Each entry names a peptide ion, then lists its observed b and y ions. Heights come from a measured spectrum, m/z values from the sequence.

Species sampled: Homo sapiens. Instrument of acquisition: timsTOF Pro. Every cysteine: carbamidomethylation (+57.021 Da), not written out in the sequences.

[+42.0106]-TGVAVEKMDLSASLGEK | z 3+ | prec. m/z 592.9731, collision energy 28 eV
364.203	322	b7++
446.261	877	y4
525.760	821	y10++
533.293	588	y5
587.295	843	b11++
666.329	833	b13++
817.427	999	y16++
919.473	433	y9
1050.514	533	y10
1086.550	222	b10
1178.609	111	y11

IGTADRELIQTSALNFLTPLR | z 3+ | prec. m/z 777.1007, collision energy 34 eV
272.160	190	b3
343.198	523	b4
385.256	317	y3
428.730	999	b8++
485.272	516	b9++
486.303	721	y4
487.295	87	y8++
522.814	563	y9++
549.301	476	b10++
599.388	706	y5
599.825	428	b11++
614.326	396	b6
643.341	301	b12++
678.859	71	b13++
735.402	412	b14++
743.368	476	b7
746.456	595	y6
792.423	159	b15++
856.452	285	b8
860.499	373	y7
865.957	682	b16++
969.536	516	b9
973.583	460	y8
1029.571	182	y18++
1044.620	270	y9
1097.595	71	b10
1131.652	159	y10
1198.643	166	b11
1232.700	222	y11
1356.712	198	b13
1360.758	436	y12
1469.796	79	b14

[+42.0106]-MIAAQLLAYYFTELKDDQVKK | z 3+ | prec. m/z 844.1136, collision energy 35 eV
287.142	999	b2
358.180	955	b3
429.217	685	b4
487.287	421	y8++
502.335	276	y4
557.275	565	b5
602.333	396	y10++
617.362	251	y5
670.359	295	b6
675.867	358	y11++
732.389	195	y6
757.398	69	y12++
783.443	283	b7
838.930	465	y13++
854.480	75	b8
860.484	126	y7
874.449	528	y14++
930.991	565	y15++
987.533	371	y16++
1051.562	722	y17++
1087.081	145	y18++
1102.610	57	y9
1122.599	295	y19++
1179.141	270	y20++
1203.658	63	y10
1513.790	339	y12
1676.853	232	y13

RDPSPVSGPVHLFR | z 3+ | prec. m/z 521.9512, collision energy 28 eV
322.187	209	y2
413.240	709	y7++
435.271	244	y3
456.220	999	b4
554.817	987	y10++
572.330	244	y4
652.341	500	b6
768.452	697	y6
796.395	569	b8
825.473	697	y7
912.505	256	y8
1011.573	105	y9

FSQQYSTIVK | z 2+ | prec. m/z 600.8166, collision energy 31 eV
246.181	118	y2
491.225	193	b4
547.345	655	y5
710.408	580	y6
838.467	719	y7
842.368	526	b7
955.452	419	b8
966.525	215	y8
1053.557	505	y9
1054.520	999	b9

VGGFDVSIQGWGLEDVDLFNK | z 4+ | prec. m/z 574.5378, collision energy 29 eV
261.156	999	y2
368.205	712	y6++
575.293	512	y10++
662.314	662	b7
1041.513	912	y18++

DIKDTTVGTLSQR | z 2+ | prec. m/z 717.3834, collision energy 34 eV
229.118	171	b2
303.178	207	y2
357.213	573	b3
390.210	242	y3
472.240	307	b4
503.294	195	y4
573.288	307	b5
604.341	124	y5
661.363	999	y6
674.336	367	b6
760.431	183	y7
773.404	160	b7
830.425	213	b8
861.479	390	y8
931.473	160	b9
962.527	449	y9
1044.557	53	b10
1077.553	585	y10
1205.648	284	y11
1259.648	118	b12

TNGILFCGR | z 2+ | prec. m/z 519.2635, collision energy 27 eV
273.119	278	b3
392.171	549	y3
539.240	765	y4
652.324	999	y5
765.408	364	y6
822.429	407	y7

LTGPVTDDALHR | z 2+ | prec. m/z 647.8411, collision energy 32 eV
272.160	333	b3
312.178	291	y2
425.262	458	y3
468.282	708	b5
496.299	999	y4
611.326	846	y5
726.353	958	y6
827.401	916	y7
926.469	555	y8
1023.522	611	y9
1080.543	139	y10
1120.563	541	b11
1181.591	333	y11

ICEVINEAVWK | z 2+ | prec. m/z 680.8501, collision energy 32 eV
274.122	999	b2
333.192	253	y2
403.165	517	b3
502.233	413	b4
503.298	574	y4
615.317	712	b5
746.383	609	y6
859.467	115	y7
929.440	230	b8
958.536	655	y8
1087.578	425	y9

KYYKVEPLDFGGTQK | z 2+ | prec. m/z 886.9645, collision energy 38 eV
455.229	653	b3
583.324	120	b4
637.330	466	y6
682.392	306	b5
752.357	999	y7
811.435	280	b6
962.494	120	y9
1091.537	120	y10
1136.599	546	b9
1190.605	493	y11
1283.667	706	b10
1318.700	386	y12

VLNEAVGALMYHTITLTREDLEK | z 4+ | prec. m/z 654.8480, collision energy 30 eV
327.203	617	b3
456.245	444	b4
527.282	567	b5
728.394	271	y12++
756.898	938	b14++
807.421	801	b15++
809.925	518	y13++
875.446	839	y14++
931.988	456	y15++
996.017	999	y17++
1045.551	296	y18++
1217.674	308	y10
1318.721	111	y11

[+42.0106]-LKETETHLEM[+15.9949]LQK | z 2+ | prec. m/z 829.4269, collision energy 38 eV
284.197	351	b2
413.239	457	b3
514.287	999	b4
777.417	542	y6
1015.524	234	y8
1123.563	563	b9
1144.567	500	y9
1270.598	850	b10
1383.682	106	b11

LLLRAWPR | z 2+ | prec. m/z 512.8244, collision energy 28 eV
227.175	344	b2
340.259	210	b3
685.389	470	y5
753.477	428	b6
798.473	999	y6
911.557	537	y7